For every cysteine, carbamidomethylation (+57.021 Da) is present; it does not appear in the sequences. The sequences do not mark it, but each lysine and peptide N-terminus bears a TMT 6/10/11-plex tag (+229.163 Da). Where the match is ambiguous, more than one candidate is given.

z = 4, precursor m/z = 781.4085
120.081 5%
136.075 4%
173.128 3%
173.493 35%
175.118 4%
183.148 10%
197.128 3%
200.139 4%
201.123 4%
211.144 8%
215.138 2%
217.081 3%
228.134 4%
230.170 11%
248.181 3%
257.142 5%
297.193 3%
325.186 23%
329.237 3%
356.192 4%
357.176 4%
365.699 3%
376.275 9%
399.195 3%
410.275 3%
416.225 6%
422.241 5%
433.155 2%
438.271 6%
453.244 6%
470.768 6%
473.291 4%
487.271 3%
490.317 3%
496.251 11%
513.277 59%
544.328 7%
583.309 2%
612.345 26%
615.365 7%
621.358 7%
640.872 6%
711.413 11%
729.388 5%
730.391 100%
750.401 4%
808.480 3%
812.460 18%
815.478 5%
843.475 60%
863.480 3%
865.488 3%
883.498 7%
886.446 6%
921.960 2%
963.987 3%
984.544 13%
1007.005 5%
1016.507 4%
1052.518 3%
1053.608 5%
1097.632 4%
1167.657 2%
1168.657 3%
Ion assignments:
y1 +K: 376.275
y2 +N: 490.317
b4: 730.391
b5 +I: 843.475
b10(2+): 729.388
b14(2+): 886.446
b15(2+) +A: 921.960
y2-NH3: 473.291
y5-CH4SO: 815.478
whole tag: 230.170
Suggested sequence: ELEEISERLEEAGGASSVQIEM[Oxidation]NK (probable, 90%)
Molecular formula: C125[13C]8H222N32[15N]2O49S; Calculated monoisotopic mass: 3121.5855 Da; Precursor error: +6.2 ppm; Backbone bonds with an ion: 7 of 23; Source protein: Myosin-7 (LOC100736765, A0A8D1U0A1); Protein positions: 1114-1137; Organism: Sus scrofa; Measured neutral mass: 3121.605 Da
Another precursor seems to contribute: VGSAADIPINISETDLSLLTATVVPPSGR (4+), giving y1 175.118, y4 416.225, y5 513.277, b4 544.328, y6 612.345, b5 615.365, y7 711.413, y8 812.460, y9 883.498, y10 984.544, b9 1053.608, y11 1097.632, b10 1167.657

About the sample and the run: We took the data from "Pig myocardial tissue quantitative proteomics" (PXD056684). The sample was taken from Sus scrofa domesticus. Experimental condition: strain: Large White; material: myocardial tissue. The digest was prepared with trypsin. Mass spectrometer: Orbitrap Fusion. Fragmentation method: HCD.